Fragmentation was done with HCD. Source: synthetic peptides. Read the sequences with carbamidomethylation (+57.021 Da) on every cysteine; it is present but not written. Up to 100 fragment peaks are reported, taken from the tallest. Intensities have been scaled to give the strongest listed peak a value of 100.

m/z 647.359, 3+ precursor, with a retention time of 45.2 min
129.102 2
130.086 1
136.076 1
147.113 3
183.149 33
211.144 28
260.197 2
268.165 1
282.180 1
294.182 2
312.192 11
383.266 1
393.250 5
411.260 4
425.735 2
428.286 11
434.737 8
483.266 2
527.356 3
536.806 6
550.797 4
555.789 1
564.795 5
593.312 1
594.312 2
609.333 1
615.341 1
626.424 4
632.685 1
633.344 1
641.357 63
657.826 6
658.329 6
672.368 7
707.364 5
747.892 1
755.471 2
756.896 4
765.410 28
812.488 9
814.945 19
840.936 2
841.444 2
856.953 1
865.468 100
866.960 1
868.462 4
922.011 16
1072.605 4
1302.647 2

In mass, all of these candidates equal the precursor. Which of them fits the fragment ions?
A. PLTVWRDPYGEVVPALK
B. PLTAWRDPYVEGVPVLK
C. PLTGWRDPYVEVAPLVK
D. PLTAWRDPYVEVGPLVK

A, sequence PLTVWRDPYGEVVPALK.

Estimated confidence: 0.99
Annotated peaks:
| m/z | ion |
|---|---|
| 129.102 | y1-H2O |
| 130.086 | y1-NH3 |
| 136.076 | imm(Y) |
| 147.113 | y1 |
| 183.149 | a2 |
| 211.144 | b2 |
| 260.197 | y2 |
| 268.165 | VPA internal |
| 282.180 | PAL internal |
| 294.182 | b3-H2O |
| 312.192 | b3 |
| 383.266 | a4 |
| 393.250 | b4-H2O |
| 411.260 | b4 |
| 425.735 | b7-H2O++ |
| 428.286 | y4 |
| 434.737 | b7++ |
| 483.266 | b8++ |
| 527.356 | y5 |
| 536.806 | y10++ |
| 555.789 | b9-H2O++ |
| 564.795 | b9++ |
| 593.312 | b10++ |
| 626.424 | y6 |
| 641.357 | parent-H2O+++ |
| 657.826 | b11++ |
| 658.329 | b11++ iso1 |
| 672.368 | y12++ |
| 707.364 | b12++ |
| 747.892 | b13-H2O++ |
| 755.471 | y7 |
| 756.896 | b13++ |
| 765.410 | y13++ |
| 812.488 | y8 |
| 814.945 | y14++ |
| 840.936 | b15++ |
| 841.444 | b15++ iso1 |
| 856.953 | y15-NH3++ |
| 865.468 | y15++ |
| 868.462 | b7 |
| 922.011 | y16++ |
| 1072.605 | y10 |